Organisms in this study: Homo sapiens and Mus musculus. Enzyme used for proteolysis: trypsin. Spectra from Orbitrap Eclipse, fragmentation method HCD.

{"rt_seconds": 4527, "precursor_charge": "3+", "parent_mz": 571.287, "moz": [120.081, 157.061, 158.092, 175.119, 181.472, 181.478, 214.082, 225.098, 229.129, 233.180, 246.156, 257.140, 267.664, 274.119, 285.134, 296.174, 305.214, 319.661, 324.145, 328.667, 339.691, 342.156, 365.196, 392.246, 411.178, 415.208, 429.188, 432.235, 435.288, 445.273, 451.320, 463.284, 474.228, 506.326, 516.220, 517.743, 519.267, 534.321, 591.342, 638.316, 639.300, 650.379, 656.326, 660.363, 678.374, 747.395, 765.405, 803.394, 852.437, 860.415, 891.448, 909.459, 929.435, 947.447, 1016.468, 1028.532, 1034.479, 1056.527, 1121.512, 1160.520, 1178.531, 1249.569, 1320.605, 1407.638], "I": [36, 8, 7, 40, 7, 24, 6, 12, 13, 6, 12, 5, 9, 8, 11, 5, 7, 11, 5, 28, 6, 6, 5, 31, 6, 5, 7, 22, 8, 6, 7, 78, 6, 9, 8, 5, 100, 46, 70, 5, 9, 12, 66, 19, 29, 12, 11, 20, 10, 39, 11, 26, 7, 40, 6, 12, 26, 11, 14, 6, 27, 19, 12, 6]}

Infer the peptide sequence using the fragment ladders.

The precursor at m/z 571.287, charge 3+, has a neutral mass of 1710.839 Da.

We read the y series from the C-terminus, starting from water plus a proton (19.018):
y1 175.119: +156.101 = R
y2 246.156: +71.037 = A
y3 432.235: +186.079 = W
y4 519.267: +87.032 = S
y5 656.326: +137.059 = H
y6 803.394: +147.068 = F
y7 860.415: +57.021 = G
y8 947.447: +87.032 = S
y9 1034.479: +87.032 = S
y10 1121.512: +87.033 = S
y11 1178.531: +57.019 = G
y12 1249.569: +71.038 = A
y13 1320.605: +71.036 = A
From the last y ion to the whole peptide (MH+): 391.24 = S with the terminal +304.21

Starting from a proton (1.007), the b series reads from the N-terminus:
b1 392.246: +391.239 = S with the terminal +304.21
b2 463.284: +71.038 = A
b3 534.321: +71.037 = A
b4 591.342: +57.021 = G
b5 678.374: +87.032 = S
b6 765.405: +87.031 = S
b7 852.437: +87.032 = S
b8 909.459: +57.022 = G
b9 1056.527: +147.068 = F

Peptide: [+304.2071]-SAAGSSSGFHSWAR | calculated mass: 1710.840 Da.

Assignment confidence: very strong, 99%
Peak annotations: 120.081: F immonium; 158.092: y_1-NH3+; 175.119: y_1+; 225.098: internal HS; 229.129: y_2-NH3+; 246.156: y_2+; 257.140: internal FH-CO; 274.119: internal SW; 285.134: internal FH; 305.214: tag ion; 319.661: y_5-H2O++; 328.667: y_5++; 342.156: internal GFH; 392.246: b_1+; 411.178: internal HSW; 415.208: y_3-NH3+; 429.188: internal SGFH; 432.235: y_3+; 435.288: a_2+; 445.273: b_2-H2O+; 463.284: b_2+; 474.228: y_8++; 506.326: a_3+; 517.743: y_9++; 519.267: y_4+; 534.321: b_3+; 591.342: b_4+; 638.316: y_5-H2O+; 639.300: y_5-NH3+; 650.379: a_5+; 656.326: y_5+; 660.363: b_5-H2O+; 678.374: b_5+; 747.395: b_6-H2O+; 765.405: b_6+; 803.394: y_6+; 852.437: b_7+; 860.415: y_7+; 891.448: b_8-H2O+; 909.459: b_8+; 929.435: y_8-H2O+; 947.447: y_8+; 1016.468: y_9-H2O+; 1028.532: a_9+; 1034.479: y_9+; 1056.527: b_9+; 1121.512: y_10+; 1160.520: y_11-H2O+; 1178.531: y_11+; 1249.569: y_12+; 1320.605: y_13+